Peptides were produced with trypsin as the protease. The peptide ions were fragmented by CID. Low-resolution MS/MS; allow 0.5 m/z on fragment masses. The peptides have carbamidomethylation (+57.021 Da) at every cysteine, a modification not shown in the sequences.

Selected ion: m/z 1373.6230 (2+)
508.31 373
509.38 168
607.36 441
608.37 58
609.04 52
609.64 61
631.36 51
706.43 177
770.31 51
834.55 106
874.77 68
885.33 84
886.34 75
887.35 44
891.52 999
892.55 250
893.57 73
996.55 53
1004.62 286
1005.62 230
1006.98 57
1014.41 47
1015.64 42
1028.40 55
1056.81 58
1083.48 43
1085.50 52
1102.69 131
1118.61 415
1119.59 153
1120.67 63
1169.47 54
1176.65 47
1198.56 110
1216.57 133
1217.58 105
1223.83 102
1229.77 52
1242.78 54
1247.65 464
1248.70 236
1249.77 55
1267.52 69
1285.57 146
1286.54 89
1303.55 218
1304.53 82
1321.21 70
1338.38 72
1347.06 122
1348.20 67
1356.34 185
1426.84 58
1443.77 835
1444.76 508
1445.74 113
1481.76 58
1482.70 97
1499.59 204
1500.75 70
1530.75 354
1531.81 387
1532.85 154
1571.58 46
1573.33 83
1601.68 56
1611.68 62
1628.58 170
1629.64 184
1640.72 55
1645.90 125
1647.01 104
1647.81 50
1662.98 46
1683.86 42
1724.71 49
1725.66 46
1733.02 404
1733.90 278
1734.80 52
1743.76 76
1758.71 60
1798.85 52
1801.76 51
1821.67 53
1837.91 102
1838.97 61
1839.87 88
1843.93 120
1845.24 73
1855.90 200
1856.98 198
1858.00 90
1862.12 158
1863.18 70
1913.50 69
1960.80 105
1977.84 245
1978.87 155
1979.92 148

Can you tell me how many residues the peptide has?
Its length is 24 residues.

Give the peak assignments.
y4+ at 508.31 | y5+ +V at 607.36 | y6+ +V at 706.43 | y7+ +Q at 834.55 | y8+ +G at 891.52 | y9+ +L at 1004.62 | y10+ +N at 1118.61 | y11+ +E at 1247.65 | y13+ +PV at 1443.77 | y14+ +S at 1530.75 | y15+ +D at 1645.90 | y16+ +S at 1733.02 | y17+ +E at 1862.12 | y22++ at 1242.78 | b6+ at 770.31 | b7+ +D at 885.33 | b8+ +E at 1014.41 | b10+ +SD at 1216.57 | b11+ +S at 1303.55 | b13+ +PV at 1499.59 | b14+ +E at 1628.58 | b16+ +NL at 1855.90 | y13-NH3+ at 1426.84 | y17-H2O+ at 1843.93 | b8-H2O+ at 996.55 | b9-H2O+ at 1083.48 | b10-H2O+ at 1198.56 | b11-H2O+ at 1285.57 | b13-H2O+ at 1481.76 | b14-NH3+ at 1611.68 | b15-H2O+ at 1724.71 | y4+ isotope at 509.38 | y5+ isotope at 608.37 | y8+ isotope at 892.55 | y9+ isotope at 1005.62 | y10+ isotope at 1119.59 | b10+ isotope at 1217.58 | y11+ isotope at 1248.70 | b11-H2O+ isotope at 1286.54 | b11+ isotope at 1304.53 | y13+ isotope at 1444.76 | b13+ isotope at 1500.75 | y14+ isotope at 1531.81 | b14+ isotope at 1629.64 | y15+ isotope at 1647.01 | y16+ isotope at 1733.90 | b16+ isotope at 1856.98 | y17+ isotope at 1863.18

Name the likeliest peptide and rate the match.
FDFCTVDESDSPVENLGQVVFGER (confident, 99%)

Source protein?
Transmembrane 9 superfamily member (CGI_10008014, K1P7L5), residues 62 to 85 (not unique: other genes encoding it, 1).